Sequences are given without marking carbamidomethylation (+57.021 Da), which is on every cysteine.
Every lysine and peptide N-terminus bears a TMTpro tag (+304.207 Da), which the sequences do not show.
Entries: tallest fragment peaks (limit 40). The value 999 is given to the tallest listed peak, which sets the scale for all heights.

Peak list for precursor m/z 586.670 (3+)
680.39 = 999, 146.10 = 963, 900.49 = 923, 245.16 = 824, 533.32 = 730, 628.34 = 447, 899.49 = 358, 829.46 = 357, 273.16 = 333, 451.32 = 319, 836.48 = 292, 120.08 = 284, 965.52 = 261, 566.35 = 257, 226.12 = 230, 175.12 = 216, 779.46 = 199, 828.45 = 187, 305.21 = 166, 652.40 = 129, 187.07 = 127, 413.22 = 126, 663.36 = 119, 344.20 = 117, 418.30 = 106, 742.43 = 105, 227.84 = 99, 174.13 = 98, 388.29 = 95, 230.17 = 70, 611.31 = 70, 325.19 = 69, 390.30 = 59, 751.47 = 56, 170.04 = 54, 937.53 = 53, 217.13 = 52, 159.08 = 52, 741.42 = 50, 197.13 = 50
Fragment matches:
mz,ion
120.08,Imm-F
305.21,tag ion
390.30,a1
418.30,b1
451.32,y1
533.32,b2
566.35,y2
652.40,a3
663.36,y3-NH3
680.39,b3
751.47,a4
779.46,b4
836.48,b5
937.53,a6
965.52,b6
Proposed sequence: IDFVGELNDK, 0.99
Bonds covered: 8 of 9
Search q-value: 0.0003
Measured neutral mass: 1756.988 Da

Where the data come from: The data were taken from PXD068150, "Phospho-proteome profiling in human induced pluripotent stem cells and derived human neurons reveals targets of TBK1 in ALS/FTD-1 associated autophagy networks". The analysed material came from Homo sapiens. Sample details: method: TMTpro 18-plex, Orbitrap HCD MS2. Enzyme: trypsin. Dissociation method: HCD.